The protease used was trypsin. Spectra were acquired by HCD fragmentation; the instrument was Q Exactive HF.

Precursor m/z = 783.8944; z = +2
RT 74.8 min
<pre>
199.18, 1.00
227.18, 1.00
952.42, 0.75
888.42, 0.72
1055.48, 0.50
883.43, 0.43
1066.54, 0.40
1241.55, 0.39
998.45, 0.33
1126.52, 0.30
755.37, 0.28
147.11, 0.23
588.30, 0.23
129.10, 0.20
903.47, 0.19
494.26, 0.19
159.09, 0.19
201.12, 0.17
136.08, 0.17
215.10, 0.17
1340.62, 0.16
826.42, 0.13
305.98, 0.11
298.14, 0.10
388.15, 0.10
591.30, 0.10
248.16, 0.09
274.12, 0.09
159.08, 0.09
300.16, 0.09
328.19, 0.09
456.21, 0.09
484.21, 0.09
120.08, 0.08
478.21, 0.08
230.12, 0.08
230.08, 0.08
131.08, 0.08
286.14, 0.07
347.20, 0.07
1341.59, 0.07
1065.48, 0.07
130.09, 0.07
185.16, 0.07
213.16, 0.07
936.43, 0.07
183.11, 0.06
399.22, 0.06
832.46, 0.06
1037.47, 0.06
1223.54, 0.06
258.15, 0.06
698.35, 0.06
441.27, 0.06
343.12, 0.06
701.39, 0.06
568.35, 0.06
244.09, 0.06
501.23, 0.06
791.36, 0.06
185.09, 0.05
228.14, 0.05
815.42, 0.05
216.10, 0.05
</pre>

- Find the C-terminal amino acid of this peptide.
  K (lysine).

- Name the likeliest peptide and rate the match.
  ILVDAGN(deam)GAGGFFAEK
Probability correct: 99%

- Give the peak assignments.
    147.11 y1 +K
  347.20 y3 +AE
  494.26 y4 +F
  698.35 y6 +GF
  755.37 y7 +G
  826.42 y8 +A
  883.43 y9 +G
  998.45 y10 +N(deam)
  1055.48 y11 +G
  1126.52 y12 +A
  1241.55 y13 +D
  1340.62 y14 +V
  227.18 b2 +IL
  441.27 b4 +VD
  129.10 y1-H2O
  130.09 y1-NH3
  258.15 y2-H2O
  1037.47 y11-H2O
  1223.54 y13-H2O
  199.18 a2
  185.16 int. LV-CO
  213.16 int. LV
  215.10 int. VD
  230.08 int. GN(deam)G
  244.09 int. DAG
  286.14 int. VDA
  328.19 int. LVD
  399.22 int. LVDA
  120.08 immonium F

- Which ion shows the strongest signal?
  It is a2 at m/z 199.18: the first 2 residues (IL), charge 1+, minus CO.

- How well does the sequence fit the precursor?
  The deviation from the calculated m/z of 783.8936 is +1.1 ppm.